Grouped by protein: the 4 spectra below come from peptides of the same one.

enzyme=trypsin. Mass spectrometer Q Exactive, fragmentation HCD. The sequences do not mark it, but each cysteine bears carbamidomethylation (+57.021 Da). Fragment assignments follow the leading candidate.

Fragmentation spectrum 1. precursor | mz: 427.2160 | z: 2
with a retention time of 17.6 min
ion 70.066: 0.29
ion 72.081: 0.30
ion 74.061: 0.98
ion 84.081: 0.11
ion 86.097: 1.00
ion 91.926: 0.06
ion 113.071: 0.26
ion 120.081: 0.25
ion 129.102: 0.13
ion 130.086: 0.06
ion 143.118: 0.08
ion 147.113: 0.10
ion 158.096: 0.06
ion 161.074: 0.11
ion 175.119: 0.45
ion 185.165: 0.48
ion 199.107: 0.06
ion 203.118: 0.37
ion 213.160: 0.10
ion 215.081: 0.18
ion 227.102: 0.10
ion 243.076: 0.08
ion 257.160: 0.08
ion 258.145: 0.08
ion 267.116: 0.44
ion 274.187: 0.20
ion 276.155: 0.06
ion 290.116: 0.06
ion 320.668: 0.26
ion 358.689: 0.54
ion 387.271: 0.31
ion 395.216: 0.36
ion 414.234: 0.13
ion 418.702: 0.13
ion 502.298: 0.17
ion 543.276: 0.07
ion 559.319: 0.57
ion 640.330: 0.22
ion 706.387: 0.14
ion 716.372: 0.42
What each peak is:
72.081	imm(V)
86.097	imm(L/I)
120.081	imm(F)
175.119	y1
185.165	IV-CO internal
213.160	IV internal
257.160	y2-NH3
267.116	a2
274.187	y2
387.271	y3
395.216	prec-CH4SO^2
418.702	prec-NH3^2
502.298	y4
559.319	y5
706.387	y6
Rank 1: M(+15.99)FGDIVR - 99%

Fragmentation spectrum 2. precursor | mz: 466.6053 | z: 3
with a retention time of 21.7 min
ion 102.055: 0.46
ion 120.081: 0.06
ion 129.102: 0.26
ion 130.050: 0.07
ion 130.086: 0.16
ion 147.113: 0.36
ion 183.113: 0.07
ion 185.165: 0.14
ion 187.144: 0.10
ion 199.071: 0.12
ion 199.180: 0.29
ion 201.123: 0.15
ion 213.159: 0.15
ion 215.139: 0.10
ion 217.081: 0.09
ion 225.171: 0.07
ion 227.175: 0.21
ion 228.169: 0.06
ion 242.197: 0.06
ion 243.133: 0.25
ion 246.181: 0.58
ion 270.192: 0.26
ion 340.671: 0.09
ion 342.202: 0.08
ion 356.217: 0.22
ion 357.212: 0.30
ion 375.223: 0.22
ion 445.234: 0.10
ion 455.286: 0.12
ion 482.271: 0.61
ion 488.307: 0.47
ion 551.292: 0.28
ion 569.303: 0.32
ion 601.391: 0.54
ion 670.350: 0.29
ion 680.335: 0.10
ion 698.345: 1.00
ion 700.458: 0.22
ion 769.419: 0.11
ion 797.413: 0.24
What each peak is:
102.055	imm(E)
129.102	y1-H2O
130.086	y1-NH3
147.113	y1
185.165	VL-CO internal
199.071	SE-H2O internal
199.180	LI-CO internal
213.159	VL internal
215.139	IE-CO internal
217.081	SE internal
227.175	LI internal
228.169	y2-H2O
242.197	a2
243.133	IE internal
246.181	y2
270.192	b2
340.671	b6-H2O^2
342.202	EVL internal
356.217	LIE internal
357.212	y3-H2O
375.223	y3
455.286	EVLI internal
482.271	b4
488.307	y4
551.292	b5-H2O
569.303	b5
601.391	y5
670.350	a6
680.335	b6-H2O
698.345	b6
700.458	y6
769.419	a7
797.413	b7
Rank 1: RLPDSEVLIEVK - 99%

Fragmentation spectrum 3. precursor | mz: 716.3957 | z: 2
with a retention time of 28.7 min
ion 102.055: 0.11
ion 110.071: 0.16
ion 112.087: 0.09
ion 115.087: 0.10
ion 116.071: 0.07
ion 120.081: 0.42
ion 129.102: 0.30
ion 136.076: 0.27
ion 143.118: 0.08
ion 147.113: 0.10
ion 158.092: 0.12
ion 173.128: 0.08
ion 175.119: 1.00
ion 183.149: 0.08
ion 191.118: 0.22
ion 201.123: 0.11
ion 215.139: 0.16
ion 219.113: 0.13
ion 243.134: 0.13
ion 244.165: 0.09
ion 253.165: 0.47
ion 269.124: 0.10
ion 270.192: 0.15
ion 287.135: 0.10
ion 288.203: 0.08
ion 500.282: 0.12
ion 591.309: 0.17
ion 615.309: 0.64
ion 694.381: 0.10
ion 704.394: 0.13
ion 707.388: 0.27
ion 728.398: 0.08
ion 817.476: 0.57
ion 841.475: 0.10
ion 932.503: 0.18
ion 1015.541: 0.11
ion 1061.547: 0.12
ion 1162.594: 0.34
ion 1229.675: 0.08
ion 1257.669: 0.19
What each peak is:
102.055	imm(E)
112.087	imm(R-NH3)
158.092	y1-NH3
173.128	LS-CO internal
175.119	y1
201.123	LS internal
215.139	LE-CO internal
243.134	LE internal
253.165	b2-NH3
270.192	b2
287.135	y2-NH3
500.282	b4
591.309	y5
615.309	b5
704.394	y6
707.388	prec-H2O^2
728.398	b6
817.476	y7
841.475	b7
932.503	y8
1015.541	b9
1061.547	y9
1162.594	y10
1229.675	a11
1257.669	b11
Rank 1: LRTEDLLSSLER - 99%

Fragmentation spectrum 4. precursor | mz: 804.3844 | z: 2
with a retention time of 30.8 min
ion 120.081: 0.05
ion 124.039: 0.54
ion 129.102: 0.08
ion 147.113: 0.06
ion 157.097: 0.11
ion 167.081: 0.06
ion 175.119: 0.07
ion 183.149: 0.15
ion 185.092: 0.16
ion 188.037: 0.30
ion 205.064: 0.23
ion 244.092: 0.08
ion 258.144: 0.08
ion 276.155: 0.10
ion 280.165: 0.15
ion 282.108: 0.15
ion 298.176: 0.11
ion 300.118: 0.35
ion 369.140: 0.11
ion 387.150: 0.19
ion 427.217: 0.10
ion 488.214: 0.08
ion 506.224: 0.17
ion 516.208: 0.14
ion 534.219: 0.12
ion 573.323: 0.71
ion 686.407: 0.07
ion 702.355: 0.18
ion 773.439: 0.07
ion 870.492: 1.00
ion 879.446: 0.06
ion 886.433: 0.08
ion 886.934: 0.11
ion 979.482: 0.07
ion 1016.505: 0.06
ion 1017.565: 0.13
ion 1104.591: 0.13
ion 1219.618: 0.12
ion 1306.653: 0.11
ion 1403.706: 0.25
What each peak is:
120.081	imm(F)
129.102	y1-H2O
147.113	y1
157.097	PS-CO internal
167.081	PS-H2O internal
185.092	PS internal
205.064	b2
258.144	y2-H2O
276.155	y2
280.165	PSL-H2O internal
282.108	PSD-H2O internal
298.176	PSL internal
300.118	PSD internal
387.150	PSDS internal
427.217	PSIE internal
534.219	PSDSF internal
573.323	y5
686.407	y6
702.355	y13^2
773.439	y7
870.492	y8
1017.565	y9
1104.591	y10
1219.618	y11
1306.653	y12
1403.706	y13
Rank 1: GM(+15.99)PSDSFPSLPSIEK - 99%

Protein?
Beta sliding clamp (Cthe_2372, A3DHZ5, Acetivibrio thermocellus).

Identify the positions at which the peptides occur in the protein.
MFGDIVR (72-78), RLPDSEVLIEVK (79-90), GMPSDSFPSLPSIEK (108-122), LRTEDLLSSLER (256-267).

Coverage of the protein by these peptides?
13% (46 of 366 residues).